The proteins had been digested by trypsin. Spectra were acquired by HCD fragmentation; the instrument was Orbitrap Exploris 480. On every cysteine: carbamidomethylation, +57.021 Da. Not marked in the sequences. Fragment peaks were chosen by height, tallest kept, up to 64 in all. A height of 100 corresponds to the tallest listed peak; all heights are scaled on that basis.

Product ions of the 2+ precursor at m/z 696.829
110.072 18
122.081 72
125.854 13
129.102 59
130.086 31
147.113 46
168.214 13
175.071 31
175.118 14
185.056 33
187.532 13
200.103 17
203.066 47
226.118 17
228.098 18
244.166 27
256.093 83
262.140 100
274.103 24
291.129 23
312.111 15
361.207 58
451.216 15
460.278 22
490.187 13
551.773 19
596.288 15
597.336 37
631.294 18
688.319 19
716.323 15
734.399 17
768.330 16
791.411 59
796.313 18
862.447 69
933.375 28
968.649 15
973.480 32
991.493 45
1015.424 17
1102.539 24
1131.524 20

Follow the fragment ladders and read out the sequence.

In neutral form, the 2+ precursor at m/z 696.829 has a mass of 1391.643 Da.

Starting from water plus a proton (19.018), the y series reads from the C-terminus:
y1 147.113: +128.095 = K
y2 262.140: +115.027 = D
y3 361.207: +99.067 = V
y4 460.278: +99.071 = V
y5 597.336: +137.058 = H
y6 734.399: +137.063 = H
y7 791.411: +57.012 = G
y8 862.447: +71.036 = A
y9 991.493: +129.046 = E
Delta (MH+ - last y): 401.16 = a stretch that the mass alone does not identify

b series | from N-terminus | start H+ (1.007):
b2 203.066: +202.059 = possibly A + M, or D + S
b3 274.103: +71.037 = A
b? 796.313: +522.210 = a stretch that the mass alone does not identify
b? 933.375: +137.062 = H
b? 1131.524: +198.149 = possibly V + V
From the final b ion to the full peptide (MH+, water subtracted): 243.12 = possibly D + K, or G + W, or R + S

Between the cleavages of b 274.103 and y 991.493, by the precursor mass: 128.06 = Q

That gives [gap 202.059]AQEAGHHVVDK; these steps do not settle the rest.

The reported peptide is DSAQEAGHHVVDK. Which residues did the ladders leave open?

202.059 = DS (calculated 202.059)
Its calculated mass is 1391.643 Da, and the precursor gives 1391.643.

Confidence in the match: 99%
Annotation: y1 at 147.113, y2 at 262.140, y3 at 361.207, y4 at 460.278, y5 at 597.336, y6 at 734.399, y7 at 791.411, y8 at 862.447, y9 at 991.493, b2 at 203.066, b3 at 274.103, b8 at 796.313, b9 at 933.375, b11 at 1131.524, y1-H2O at 129.102, y1-NH3 at 130.086, y9-H2O at 973.480, y10-NH3 at 1102.539, y10-NH3^2+ at 551.773, b2-H2O at 185.056, b3-H2O at 256.093, b10-NH3 at 1015.424, a2 at 175.071, a8 at 768.330, p-NH3^2+ at 688.319, internal AQ at 200.103, imm(H) at 110.072